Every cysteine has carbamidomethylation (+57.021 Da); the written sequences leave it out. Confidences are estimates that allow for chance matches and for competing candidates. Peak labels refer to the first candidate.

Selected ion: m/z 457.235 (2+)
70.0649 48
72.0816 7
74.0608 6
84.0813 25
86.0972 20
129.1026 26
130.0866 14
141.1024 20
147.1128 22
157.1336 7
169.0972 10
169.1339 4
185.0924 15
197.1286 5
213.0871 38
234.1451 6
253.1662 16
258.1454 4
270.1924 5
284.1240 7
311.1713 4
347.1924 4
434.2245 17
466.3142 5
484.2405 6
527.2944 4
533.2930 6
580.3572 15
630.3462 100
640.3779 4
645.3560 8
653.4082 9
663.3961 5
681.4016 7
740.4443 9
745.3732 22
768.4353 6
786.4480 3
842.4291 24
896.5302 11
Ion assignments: y1 (147.1128), y3 (347.1924), y4 (434.2245), y5 (533.2930), y6 (630.3462), y7 (745.3732), y8 (842.4291), b2 (169.0972), b3 (284.1240), y1-H2O (129.1026), y1-NH3 (130.0866), y2-H2O (258.1454), a2 (141.1024), internal-PV-CO (169.1339), internal-PD-CO (185.0924), internal-PV (197.1286), internal-PD (213.0871), internal-PVSAE (484.2405), immonium P (70.0649), immonium V (72.0816), immonium K-NH3 (84.0813)
Rank 1: APDPVSAEK
Certainty: confident
Calculated mass: 912.4553 Da; Matched intensity: 74%; Cleavages seen: 7 of 8; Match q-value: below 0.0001; Source protein: Electron transport complex, RnfABCDGE type, G subunit (rnfG, A0A0B7GRV7); Position in protein: 362-370; Precursor neutral mass: 912.455 Da

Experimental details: Recorded for this sample: organism: Treponema phagedenis; material: cell pellet. The proteins were cleaved with trypsin. The measurements were made on Q Exactive.